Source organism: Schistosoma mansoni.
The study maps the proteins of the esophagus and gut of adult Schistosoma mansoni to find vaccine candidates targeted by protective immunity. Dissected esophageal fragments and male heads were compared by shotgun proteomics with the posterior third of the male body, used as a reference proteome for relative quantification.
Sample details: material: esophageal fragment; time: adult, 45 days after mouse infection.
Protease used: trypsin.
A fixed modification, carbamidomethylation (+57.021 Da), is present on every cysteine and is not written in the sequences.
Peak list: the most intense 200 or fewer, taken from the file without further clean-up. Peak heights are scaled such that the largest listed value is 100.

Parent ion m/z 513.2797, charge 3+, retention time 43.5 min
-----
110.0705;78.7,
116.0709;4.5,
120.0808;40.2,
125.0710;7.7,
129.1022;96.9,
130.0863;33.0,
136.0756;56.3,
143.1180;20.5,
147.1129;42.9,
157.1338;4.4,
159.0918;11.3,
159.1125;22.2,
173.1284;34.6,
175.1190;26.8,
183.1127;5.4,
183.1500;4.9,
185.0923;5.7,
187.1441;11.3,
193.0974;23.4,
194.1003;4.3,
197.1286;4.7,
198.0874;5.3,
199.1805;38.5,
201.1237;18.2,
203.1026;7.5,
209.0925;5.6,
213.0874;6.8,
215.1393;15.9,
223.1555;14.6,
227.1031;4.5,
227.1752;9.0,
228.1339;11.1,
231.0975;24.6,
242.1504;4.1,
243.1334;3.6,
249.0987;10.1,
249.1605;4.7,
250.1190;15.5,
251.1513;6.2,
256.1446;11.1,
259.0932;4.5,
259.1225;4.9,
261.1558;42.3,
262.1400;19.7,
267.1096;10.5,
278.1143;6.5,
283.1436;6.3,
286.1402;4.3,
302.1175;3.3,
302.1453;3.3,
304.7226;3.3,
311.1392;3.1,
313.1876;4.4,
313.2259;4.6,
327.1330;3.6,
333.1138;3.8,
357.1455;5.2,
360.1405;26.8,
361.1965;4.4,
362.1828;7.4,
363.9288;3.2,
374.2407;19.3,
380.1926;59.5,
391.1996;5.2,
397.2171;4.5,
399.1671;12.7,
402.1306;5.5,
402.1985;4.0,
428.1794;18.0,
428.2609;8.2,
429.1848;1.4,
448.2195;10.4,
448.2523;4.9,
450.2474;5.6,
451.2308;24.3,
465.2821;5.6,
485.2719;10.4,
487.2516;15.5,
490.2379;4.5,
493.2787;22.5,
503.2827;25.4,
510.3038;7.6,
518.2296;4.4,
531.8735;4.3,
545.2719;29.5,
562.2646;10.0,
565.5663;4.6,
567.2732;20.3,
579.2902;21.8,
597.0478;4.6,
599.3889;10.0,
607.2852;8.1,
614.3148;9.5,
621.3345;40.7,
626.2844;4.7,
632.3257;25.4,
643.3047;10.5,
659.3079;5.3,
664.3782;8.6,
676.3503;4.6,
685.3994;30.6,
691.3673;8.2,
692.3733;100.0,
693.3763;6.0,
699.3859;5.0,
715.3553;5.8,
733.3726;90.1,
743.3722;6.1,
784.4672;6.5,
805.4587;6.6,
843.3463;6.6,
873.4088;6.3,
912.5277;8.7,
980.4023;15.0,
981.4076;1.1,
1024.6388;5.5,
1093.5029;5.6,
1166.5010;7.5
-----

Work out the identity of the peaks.
y1 +K: 147.1129
y2 +N: 261.1558
y3 +L: 374.2407
y4 +E: 503.2827
y5 +E: 632.3257
y6 +T: 733.3726
b2 +IE: 243.1334
b3 +H: 380.1926
b4 +I: 493.2787
b5 +Q: 621.3345
b6 +A: 692.3733
b7 +L: 805.4587
y1-18: 129.1022
y1-17: 130.0863
y4-18: 485.2719
y5-18: 614.3148
y6-18: 715.3553
y8-18^2: 450.2474
b3-18: 362.1828
a2: 215.1393
a4: 465.2821
a6: 664.3782
int IQA: 313.1876
int TEE: 360.1405
imm. H: 110.0705
b6 isotope: 693.3763

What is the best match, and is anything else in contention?
IEHIQALTEELNK (confident, 99%)

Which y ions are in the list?
y1, y2, y3, y4, y5 and y6.

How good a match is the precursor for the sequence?
The computed m/z is 513.2789; the error is therefore +1.6 ppm.